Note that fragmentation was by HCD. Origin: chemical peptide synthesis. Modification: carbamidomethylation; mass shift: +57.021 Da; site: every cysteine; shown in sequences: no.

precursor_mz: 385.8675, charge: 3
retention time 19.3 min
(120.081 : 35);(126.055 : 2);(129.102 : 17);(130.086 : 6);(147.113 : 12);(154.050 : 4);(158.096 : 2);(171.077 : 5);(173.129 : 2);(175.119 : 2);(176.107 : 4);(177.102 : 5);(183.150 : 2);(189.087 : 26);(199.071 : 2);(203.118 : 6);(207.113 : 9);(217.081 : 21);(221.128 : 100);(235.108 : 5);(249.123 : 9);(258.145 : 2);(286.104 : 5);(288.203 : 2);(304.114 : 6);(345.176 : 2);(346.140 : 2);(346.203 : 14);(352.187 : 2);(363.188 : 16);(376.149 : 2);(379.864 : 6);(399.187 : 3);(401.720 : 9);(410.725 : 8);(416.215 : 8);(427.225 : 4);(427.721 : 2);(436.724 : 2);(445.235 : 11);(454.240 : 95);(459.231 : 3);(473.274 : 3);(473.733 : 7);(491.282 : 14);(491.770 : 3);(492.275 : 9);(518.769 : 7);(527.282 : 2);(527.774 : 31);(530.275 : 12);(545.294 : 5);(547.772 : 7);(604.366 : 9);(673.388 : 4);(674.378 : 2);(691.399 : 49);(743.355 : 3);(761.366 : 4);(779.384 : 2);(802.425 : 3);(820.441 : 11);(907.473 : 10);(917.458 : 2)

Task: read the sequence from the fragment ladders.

The precursor has m/z 385.8675 and charge 3+, which gives a neutral mass of 1154.581 Da.

Here is the y series, read from the C-terminus and starting from water plus a proton (19.018):
y1 147.113: +128.095 = K
y3 363.188: +216.075 = maybe D + T, or E + S; order not shown
y4 491.282: +128.094 = K
y5 604.366: +113.084 = L/I
y6 691.399: +87.033 = S
y7 820.441: +129.042 = E
y8 907.473: +87.032 = S
Interval from the last y ion to the full peptide (MH+): 248.11 = maybe F + T; order not shown

Combined: <gap 248.11>SESLK<gap 216.075>K. These steps give only the mass of each gap. I and L are not distinguished.

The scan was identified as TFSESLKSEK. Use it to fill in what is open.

The gap of 248.11 is TF, calculated 248.116.
The gap of 216.075 is SE, calculated 216.075.
Whole peptide: calculated 1154.582 Da, measured 1154.581.

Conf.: confident
Interpreted peaks: 120.081 = imm. F; 129.102 = y(1)-H2O; 130.086 = y(1)-NH3; 147.113 = y(1); 189.087 = internal-SE-CO; 199.071 = internal-SE-H2O; 207.113 = internal-FS-CO; 217.081 = internal-SE; 221.128 = a(2); 235.108 = internal-FS; 249.123 = b(2); 258.145 = y(2)-H2O; 286.104 = internal-SES-H2O; 304.114 = internal-SES; 345.176 = y(3)-H2O; 346.203 = y(6)^2; 352.187 = y(9)^3; 363.188 = y(3); 379.864 = precursor-H2O^3; 401.720 = y(7)-H2O^2; 410.725 = y(7)^2; 445.235 = y(8)-H2O^2; 454.240 = y(8)^2; 473.274 = y(4)-H2O; 491.282 = y(4); 518.769 = y(9)-H2O^2; 527.774 = y(9)^2; 604.366 = y(5); 673.388 = y(6)-H2O; 674.378 = y(6)-NH3; 691.399 = y(6); 802.425 = y(7)-H2O; 820.441 = y(7); 907.473 = y(8)